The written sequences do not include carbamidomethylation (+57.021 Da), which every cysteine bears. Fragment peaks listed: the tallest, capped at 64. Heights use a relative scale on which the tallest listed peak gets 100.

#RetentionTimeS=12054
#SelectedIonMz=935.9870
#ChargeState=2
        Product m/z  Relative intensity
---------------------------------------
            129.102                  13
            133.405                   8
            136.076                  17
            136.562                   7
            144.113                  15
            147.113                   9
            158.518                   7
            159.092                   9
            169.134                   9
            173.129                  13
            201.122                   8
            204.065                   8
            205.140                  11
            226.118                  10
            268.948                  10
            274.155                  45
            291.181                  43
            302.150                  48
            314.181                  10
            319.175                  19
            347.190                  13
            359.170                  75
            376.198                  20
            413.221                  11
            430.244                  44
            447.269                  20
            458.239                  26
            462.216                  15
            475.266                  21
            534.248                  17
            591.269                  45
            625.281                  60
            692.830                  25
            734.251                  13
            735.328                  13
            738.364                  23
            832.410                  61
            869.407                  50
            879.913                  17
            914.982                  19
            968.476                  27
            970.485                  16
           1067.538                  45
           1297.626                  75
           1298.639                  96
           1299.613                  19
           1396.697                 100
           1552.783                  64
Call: [Carbamyl]-KFGVVTEVVMIYDAEK
Estimated probability: 90%
Other contenders: K[Carbamyl]FGVVTEVVMIYDAEK, 10%
Positional isomers that this scan does not fully resolve.
Modified residues: carbamylation on the N-terminus
Chemical formula: C85H135N19O26S
Theoretical neutral mass: 1869.9546 Da
Error: +2.6 ppm
Intensity explained: 68%
Measured neutral mass: 1869.959 Da
Fragment matches (best match): 129.102 (y1-18), 136.076 (Imm-Y), 144.113 (a1), 147.113 (y1), 173.129 (internal VT-28), 201.122 (internal VT), 291.181 (a2), 302.150 (b2-17), 319.175 (b2), 347.190 (y3), 359.170 (b3-17), 376.198 (b3), 447.269 (a4), 458.239 (b4-17), 462.216 (y4), 475.266 (b4), 625.281 (y5), 738.364 (y6), 869.407 (y7), 968.476 (y8), 1067.538 (y9), 1297.626 (y11), 1298.639 (y11 13C), 1396.697 (y12), 1552.783 (y14)

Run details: Species sampled: Homo sapiens. Recorded for this sample: strain: LoVo. Peptides were generated by digestion with trypsin. Precursor fragmentation: HCD.